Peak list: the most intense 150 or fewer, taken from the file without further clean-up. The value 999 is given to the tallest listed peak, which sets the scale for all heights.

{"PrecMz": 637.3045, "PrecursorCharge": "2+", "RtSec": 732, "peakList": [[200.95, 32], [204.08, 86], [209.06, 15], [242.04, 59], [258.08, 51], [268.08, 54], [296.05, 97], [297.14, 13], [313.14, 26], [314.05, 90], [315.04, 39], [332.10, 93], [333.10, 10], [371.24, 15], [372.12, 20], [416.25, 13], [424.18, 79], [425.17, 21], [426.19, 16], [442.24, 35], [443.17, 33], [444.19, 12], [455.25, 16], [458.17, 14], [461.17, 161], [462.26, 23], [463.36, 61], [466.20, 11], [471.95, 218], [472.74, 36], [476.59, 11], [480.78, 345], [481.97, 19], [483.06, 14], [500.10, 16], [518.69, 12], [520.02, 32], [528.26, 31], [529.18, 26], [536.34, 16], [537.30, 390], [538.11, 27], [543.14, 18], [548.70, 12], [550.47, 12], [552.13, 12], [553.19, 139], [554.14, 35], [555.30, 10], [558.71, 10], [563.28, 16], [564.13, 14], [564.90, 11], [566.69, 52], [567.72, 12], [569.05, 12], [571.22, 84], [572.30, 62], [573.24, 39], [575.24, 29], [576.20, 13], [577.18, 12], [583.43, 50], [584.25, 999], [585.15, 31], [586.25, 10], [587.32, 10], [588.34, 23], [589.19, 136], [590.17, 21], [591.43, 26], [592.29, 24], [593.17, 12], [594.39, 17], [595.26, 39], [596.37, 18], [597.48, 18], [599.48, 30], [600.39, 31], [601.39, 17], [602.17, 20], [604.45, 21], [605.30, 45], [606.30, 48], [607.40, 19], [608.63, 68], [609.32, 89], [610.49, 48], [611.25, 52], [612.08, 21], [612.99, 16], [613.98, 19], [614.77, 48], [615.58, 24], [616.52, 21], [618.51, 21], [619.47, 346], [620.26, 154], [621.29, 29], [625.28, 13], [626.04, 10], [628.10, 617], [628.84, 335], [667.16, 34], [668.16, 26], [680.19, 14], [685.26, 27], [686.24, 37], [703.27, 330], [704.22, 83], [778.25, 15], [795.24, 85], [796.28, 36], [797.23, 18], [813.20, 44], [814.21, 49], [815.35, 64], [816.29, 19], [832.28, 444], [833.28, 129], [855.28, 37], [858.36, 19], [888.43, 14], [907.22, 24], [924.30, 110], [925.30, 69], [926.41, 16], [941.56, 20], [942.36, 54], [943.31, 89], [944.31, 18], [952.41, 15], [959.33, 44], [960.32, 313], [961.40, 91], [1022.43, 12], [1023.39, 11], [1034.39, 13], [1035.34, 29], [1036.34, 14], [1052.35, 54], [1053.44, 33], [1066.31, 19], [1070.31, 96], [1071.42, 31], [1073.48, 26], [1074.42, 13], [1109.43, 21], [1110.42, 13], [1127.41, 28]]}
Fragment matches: [(200.95, "b2"), (204.08, "y2"), (296.05, "b3-18"), (314.05, "b3"), (332.10, "y3"), (424.18, "b4-18"), (442.24, "b4"), (461.17, "y4"), (462.26, "y4 iso1"), (480.78, "y8^2+"), (537.30, "y9^2+"), (553.19, "b5-18"), (571.22, "b5"), (589.19, "y5"), (590.17, "y5 iso1"), (628.10, "parent-18^2+"), (667.16, "b6-18"), (686.24, "y6-17"), (703.27, "y6"), (704.22, "y6 iso1"), (795.24, "b7-18"), (813.20, "b7"), (832.28, "y7"), (833.28, "y7 iso1"), (924.30, "b8-18"), (943.31, "y8-17"), (944.31, "y8-17 iso1"), (960.32, "y8"), (961.40, "y8 iso1"), (1052.35, "b9-18"), (1070.31, "b9"), (1071.42, "b9 iso1"), (1073.48, "y9"), (1074.42, "y9 iso1"), (1109.43, "b10-18")]
Call: EAIQENQEQGK (confident, 99%)
Molecular formula: C51H84N16O22 | Cleavages seen: 8 of 10 | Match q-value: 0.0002 | Order not fixed by the main ion series: E1-A2, G10-K11

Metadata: Recorded for this sample: run type: standard; material: synthetic tryptic peptide pool. MS instrument: Orbitrap Fusion ETD | fragmentation: CID. Fragments were measured at unit resolution, so match them within 0.5 m/z. Sample: chemically synthesised peptides.